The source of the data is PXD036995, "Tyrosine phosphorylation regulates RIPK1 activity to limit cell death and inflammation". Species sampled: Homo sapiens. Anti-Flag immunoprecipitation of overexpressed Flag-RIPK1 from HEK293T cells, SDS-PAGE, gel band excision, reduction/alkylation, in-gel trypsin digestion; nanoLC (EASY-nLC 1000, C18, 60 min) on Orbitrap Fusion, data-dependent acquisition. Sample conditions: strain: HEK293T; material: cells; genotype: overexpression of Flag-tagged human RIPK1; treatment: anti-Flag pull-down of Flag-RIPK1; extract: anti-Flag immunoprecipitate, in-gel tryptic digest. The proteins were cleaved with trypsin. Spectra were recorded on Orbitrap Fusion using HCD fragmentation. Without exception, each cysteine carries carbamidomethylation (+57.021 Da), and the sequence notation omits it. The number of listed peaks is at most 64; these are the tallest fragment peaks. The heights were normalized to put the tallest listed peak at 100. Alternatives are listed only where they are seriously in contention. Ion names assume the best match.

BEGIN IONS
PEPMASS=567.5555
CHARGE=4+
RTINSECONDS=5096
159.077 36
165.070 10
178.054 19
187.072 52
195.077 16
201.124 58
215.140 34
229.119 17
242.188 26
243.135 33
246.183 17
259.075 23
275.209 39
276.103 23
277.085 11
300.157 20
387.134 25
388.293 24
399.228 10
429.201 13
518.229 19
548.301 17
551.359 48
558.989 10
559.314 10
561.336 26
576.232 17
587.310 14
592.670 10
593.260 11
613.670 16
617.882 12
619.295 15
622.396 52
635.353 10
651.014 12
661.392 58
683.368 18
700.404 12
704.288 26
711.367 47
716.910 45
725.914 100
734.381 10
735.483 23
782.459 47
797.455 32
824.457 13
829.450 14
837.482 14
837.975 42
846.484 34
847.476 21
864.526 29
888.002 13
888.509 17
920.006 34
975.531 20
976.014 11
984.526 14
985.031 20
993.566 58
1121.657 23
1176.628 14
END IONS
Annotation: 275.209 y2 +KK, 388.293 y3 +L, 551.359 y4 +Y, 622.396 y5 +A, 735.483 y6 +L, 864.526 y7 +E, 993.566 y8 +E, 1121.657 y9 +K, 561.336 y9^2+, 617.882 y10^2+ +L, 661.392 y11^2+ +S, 725.914 y12^2+ +E, 782.459 y13^2+ +I, 846.484 y14^2+ +Q, 920.006 y15^2+ +M(+15.99), 613.670 y15^3+, 984.526 y16^2+ +E, 187.072 b2 +AD, 300.157 b3 +L, 429.201 b4 +E, 576.232 b5 +M(+15.99), 704.288 b6 +Q, 716.910 y12-18^2+, 837.482 y14-18^2+, 837.975 y14-17^2+, 888.002 y15-64^2+, 975.531 y16-18^2+, 976.014 y16-17^2+, 159.077 a2, 201.124 SL internal, 215.140 LE-28 internal, 229.119 DL internal, 242.188 LK internal, 243.135 LE internal, 259.075 EM(+15.99)-18 internal, 276.103 M(+15.99)Q internal, 277.085 EM(+15.99) internal, 518.229 LEM(+15.99)Q internal, 888.509 y15-64^2+ 13C, 985.031 y16^2+ 13C
Potential peptides:
#1 ADLEM(+15.99)QIESLKEELAYLKK, probability 0.99
Mods: oxidation on M5; Theoretical neutral mass: 2266.1767 Da; Share of listed intensity explained: 76%; Protein's organism: Homo sapiens; Measured neutral mass: 2266.193 Da; Residues whose order the peaks leave open: A1-D2